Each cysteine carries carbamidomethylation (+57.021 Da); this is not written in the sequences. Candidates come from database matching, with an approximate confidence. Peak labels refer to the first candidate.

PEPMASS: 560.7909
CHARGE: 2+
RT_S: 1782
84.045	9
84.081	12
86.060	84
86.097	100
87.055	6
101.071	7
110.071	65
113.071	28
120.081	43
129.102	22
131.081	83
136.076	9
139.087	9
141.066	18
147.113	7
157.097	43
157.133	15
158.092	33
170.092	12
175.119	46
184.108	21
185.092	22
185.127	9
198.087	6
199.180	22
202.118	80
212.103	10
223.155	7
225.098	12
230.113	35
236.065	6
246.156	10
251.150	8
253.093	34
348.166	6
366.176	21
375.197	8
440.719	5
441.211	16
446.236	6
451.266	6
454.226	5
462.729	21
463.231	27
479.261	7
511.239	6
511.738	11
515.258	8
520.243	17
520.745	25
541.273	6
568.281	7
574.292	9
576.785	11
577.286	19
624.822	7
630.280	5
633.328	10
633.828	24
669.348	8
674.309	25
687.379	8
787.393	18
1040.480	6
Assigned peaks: 84.045 E-H2O immonium, 86.097 L/I immonium, 101.071 a(1), 120.081 F immonium, 158.092 y(1)-NH3, 175.119 y(1), 198.087 b(2)-H2O, 246.156 y(2), 375.197 y(3), 446.236 y(4), 574.292 y(5), 687.379 y(6)
Best match: QSAFLQAEAR
Estimated confidence: very high, 99%
Lower-ranked matches: none found
Modifications: none | Monoisotopic mass: 1119.5673 Da | Matched intensity: 22% | Source protein: Protein QmcA (qmcA, P0AA55) | Protein positions: 216-225 | Species: Escherichia coli | Residues whose order the peaks leave open: Q1-F4

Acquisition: Species: Escherichia coli. The peptides result from digestion with trypsin. Measured on Q Exactive (HCD).